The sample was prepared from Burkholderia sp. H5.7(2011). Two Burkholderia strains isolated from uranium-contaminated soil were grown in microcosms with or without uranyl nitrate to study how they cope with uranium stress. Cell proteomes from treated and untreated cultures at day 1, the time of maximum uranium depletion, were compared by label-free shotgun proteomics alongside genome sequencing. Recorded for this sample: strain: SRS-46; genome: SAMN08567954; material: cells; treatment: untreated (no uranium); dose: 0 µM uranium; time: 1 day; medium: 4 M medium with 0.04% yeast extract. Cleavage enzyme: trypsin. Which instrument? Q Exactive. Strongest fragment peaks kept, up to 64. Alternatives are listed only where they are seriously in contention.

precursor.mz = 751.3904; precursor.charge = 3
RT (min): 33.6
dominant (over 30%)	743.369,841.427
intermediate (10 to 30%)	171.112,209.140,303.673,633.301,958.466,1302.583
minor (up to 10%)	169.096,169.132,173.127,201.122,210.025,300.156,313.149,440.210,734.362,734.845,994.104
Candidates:
1) VAEASIPVPNTSKPEVPTC(+57.02)QK (very likely)
Precursor error: -1.1 ppm
Matched intensity: 74%
What each peak is: 171.112 -> b2 | 173.127 -> int SI-CO | 201.122 -> int SI | 300.156 -> b3 | 313.149 -> int PNT | 440.210 -> b5-H2O | 633.301 -> y5 | 734.362 -> y13-H2O++ | 743.369 -> y13++ | 841.427 -> y15++ | 958.466 -> y8